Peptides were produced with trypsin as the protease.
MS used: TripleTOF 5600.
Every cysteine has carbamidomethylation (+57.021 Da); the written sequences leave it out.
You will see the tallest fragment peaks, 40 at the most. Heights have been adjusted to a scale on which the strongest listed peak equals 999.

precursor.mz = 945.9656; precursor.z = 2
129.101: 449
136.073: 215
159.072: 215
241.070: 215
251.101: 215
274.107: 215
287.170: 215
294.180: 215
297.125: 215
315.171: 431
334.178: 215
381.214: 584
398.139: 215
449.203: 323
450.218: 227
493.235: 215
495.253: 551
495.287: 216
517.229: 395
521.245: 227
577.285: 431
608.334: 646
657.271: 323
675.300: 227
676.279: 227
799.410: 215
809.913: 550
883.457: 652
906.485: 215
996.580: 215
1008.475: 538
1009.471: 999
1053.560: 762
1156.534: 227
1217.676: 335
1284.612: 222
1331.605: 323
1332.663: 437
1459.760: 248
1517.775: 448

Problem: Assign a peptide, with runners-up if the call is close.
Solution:
1) SADTGKDYGIFQINSFK (confident)

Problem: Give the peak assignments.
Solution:
y2 294.180
y3 381.214
y4 495.253
y5 608.334
y7 883.457
y9 1053.560
y12 1459.760
b3 274.107
b7 675.300
b10 1008.475
y1-18 129.101
b7-18 657.271
internal TGK 287.170
internal YGI 334.178
internal DYGI 449.203
imm. Y 136.073

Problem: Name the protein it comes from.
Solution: lysozyme (A0A8C1X1G6), residues 63 to 79 (other genes whose proteins hold it: 4).

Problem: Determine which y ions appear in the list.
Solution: y2, y3, y4, y5, y7, y9 and y12.

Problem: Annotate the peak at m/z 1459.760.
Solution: m/z 1459.760: y12, the last 12 residues (KDYGIFQINSFK), charge 1+.